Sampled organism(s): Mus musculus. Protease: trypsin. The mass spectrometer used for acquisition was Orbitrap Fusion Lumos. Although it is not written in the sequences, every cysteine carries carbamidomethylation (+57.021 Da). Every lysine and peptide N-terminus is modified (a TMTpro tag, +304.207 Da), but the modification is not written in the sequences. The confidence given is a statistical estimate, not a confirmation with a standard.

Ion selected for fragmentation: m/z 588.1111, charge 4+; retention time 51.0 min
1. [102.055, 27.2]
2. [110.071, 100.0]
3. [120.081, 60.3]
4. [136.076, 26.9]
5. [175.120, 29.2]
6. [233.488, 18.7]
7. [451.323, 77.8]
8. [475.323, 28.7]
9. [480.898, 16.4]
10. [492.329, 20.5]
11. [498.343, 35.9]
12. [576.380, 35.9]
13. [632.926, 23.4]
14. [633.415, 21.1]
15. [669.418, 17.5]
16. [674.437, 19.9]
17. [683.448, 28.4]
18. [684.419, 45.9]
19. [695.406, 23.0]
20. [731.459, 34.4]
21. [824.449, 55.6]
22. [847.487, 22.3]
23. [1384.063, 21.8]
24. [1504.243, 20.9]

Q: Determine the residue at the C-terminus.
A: Arginine (R)

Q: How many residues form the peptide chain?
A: 14 residues long.

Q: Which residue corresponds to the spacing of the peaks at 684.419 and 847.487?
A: The gap is 163.068, which matches tyrosine (Y), residue mass 163.063.

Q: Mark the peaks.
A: 110.071 [immonium H] | 120.081 [immonium F] | 136.076 [immonium Y] | 175.120 [y1] | 492.329 [b3++] | 498.343 [y4] | 576.380 [b5++] | 632.926 [b6++] | 674.437 [b7-H2O++] | 683.448 [b7++] | 684.419 [y5] | 847.487 [y6]

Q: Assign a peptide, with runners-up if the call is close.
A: VKFPALTHYWPLIR
Chance of being right: 0.99

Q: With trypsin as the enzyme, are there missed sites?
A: Yes: after K2 (1 in all).

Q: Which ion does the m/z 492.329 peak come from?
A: The peak at m/z 492.329 is b3++: the first 3 residues (VKF), charge 2+.

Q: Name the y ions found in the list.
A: y1, y4, y5 and y6.

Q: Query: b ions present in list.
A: b3, b5, b6 and b7.